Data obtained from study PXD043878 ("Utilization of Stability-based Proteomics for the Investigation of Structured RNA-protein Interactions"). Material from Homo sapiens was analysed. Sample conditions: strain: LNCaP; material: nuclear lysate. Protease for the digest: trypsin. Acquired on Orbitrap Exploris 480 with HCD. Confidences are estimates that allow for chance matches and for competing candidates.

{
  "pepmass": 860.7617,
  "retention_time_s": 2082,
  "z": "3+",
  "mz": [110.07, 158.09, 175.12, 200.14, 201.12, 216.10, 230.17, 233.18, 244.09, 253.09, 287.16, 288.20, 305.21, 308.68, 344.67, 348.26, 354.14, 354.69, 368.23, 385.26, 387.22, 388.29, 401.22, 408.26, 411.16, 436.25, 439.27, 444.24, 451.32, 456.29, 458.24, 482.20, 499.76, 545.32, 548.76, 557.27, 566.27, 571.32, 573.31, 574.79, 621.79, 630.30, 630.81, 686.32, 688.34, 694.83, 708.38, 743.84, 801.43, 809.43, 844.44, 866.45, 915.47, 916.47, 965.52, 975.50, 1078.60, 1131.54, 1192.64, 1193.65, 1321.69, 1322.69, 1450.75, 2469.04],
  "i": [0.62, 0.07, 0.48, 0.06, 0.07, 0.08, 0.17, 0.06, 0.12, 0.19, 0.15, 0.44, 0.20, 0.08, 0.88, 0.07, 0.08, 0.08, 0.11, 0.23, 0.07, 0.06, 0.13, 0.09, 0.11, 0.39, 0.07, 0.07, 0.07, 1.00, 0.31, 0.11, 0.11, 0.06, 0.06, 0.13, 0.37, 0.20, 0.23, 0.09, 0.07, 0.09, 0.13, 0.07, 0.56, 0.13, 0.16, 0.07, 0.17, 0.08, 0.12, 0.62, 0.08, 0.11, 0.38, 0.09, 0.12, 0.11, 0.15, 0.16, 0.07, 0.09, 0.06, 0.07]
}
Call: [+304.2071]-MHDLNTDQENLVGTHDAPIR - 0.99
Mods: a TMTpro tag on the N-terminus
Molecular formula: C102[13C]7H175N31[15N]2O37S
Monoisotopic mass: 2579.2723 Da
Intensity explained: 87%
Bonds covered: 18 of 19
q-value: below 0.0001
Protein: Mitotic checkpoint protein BUB3 (BUB3, O43684)
Position in protein: 81-100
Measured neutral mass: 2579.263 Da
Stretches of unproven order: T6-D7
Explained peaks: 456.29 is y4; 344.67 is b3++; 110.07 is H immonium; 866.45 is y8; 688.34 is b3; 175.12 is y1; 288.20 is y2; 436.25 is b1; 965.52 is y9; 566.27 is b7++; 458.24 is b5++; 573.31 is b2; 385.26 is y3; 305.21 is tag ion; 571.32 is y5; 253.09 is internal-HD; 801.43 is b4; 708.38 is y6; 1193.65 is y11 M+1; 1192.64 is y11; 287.16 is b2++; 630.81 is b8++ M+1; 557.27 is b7-H2O++; 694.83 is b9++; 401.22 is b4++; 1078.60 is y10; 244.09 is internal-DQ; 368.23 is y3-NH3; 1131.54 is b7; 411.16 is internal-GTHD; 499.76 is b6-H2O++; 408.26 is a1; 1322.69 is y12 M+1; 630.30 is b8++; 915.47 is b5; 354.69 is y6++; 354.14 is internal-THD; 216.10 is internal-NT; 809.43 is y7; 439.27 is y4-NH3; 158.09 is y1-NH3; 621.79 is b8-NH3++; 1321.69 is y12; 686.32 is b9-NH3++; 545.32 is a2